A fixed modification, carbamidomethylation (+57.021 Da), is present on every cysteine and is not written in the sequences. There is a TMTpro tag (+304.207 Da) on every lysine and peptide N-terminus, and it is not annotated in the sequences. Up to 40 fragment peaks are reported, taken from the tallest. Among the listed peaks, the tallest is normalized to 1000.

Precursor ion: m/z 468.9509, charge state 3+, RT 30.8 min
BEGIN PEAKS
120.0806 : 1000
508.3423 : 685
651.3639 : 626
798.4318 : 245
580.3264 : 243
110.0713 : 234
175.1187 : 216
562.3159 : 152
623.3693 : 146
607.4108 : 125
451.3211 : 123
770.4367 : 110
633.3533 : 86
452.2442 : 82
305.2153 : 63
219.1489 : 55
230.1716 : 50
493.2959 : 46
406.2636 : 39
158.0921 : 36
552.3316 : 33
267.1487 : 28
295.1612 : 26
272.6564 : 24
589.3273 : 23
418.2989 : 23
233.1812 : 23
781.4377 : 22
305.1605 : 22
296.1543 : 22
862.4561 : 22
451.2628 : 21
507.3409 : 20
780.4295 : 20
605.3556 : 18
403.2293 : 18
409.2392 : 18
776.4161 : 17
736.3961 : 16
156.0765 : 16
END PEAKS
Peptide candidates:
1. TSSAFVGK: confident
Mods: only the fixed ones; Molecular formula: C51[13C]14H107N11[15N]4O18; Theoretical neutral mass: 1403.8270 Da; Bonds covered: 7 of 7; Source protein: 26S proteasome non-ATPase regulatory subunit 1 (PSMD1, Q99460); Taxon: Homo sapiens; Residues whose order the peaks leave open: none
Peak labels: 120.08 immonium F, 305.22 cleaved tag, 406.26 b1, 451.32 y1, 493.30 b2, 508.34 y2, 552.33 a3, 562.32 b3-H2O, 580.33 b3, 607.41 y3, 623.37 a4, 633.35 b4-H2O, 651.36 b4, 770.44 a5, 780.43 b5-H2O, 798.43 b5

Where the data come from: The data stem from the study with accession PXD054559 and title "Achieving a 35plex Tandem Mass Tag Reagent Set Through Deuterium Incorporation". Sample: Homo sapiens. Recorded for this sample: material: cells. Proteolytic enzyme: trypsin. Fragmentation technique: HCD.